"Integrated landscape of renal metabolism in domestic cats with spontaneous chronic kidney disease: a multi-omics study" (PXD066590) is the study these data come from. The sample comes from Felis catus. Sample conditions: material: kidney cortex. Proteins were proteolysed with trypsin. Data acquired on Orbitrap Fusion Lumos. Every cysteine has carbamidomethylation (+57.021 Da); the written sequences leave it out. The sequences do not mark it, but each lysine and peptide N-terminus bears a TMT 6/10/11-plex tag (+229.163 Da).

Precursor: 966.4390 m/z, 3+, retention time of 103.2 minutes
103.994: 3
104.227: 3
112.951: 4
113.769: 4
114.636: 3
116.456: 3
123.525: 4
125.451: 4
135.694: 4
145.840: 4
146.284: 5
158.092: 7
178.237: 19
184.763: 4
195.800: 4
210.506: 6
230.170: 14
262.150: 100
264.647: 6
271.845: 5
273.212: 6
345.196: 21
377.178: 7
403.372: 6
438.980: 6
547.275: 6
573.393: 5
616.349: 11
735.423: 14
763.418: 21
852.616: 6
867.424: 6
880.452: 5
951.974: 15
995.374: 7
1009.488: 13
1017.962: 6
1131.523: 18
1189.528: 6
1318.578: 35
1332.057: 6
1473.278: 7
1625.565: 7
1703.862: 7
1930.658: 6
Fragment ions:
262.150,y_2
377.178,y_3
995.374,y_8
345.196,b_1
616.349,b_4
763.418,b_5
951.974,b_15²⁺
1009.488,b_16²⁺
1131.523,b_18²⁺
1318.578,b_21²⁺
158.092,y_1-NH3
735.423,a_5
230.170,tag ion
What it could be:
* DLTGFPASLNQREEDDEDCVN(+0.98)SR [probable, 90%]
Modifications: deamidation on N21
Chemical formula: C115[13C]4H186N33[15N]O48S
Theoretical neutral mass: 2896.2984 Da
Precursor mass error: -1.1 ppm
Matched intensity: 62%
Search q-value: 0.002
Observed mass: 2896.295 Da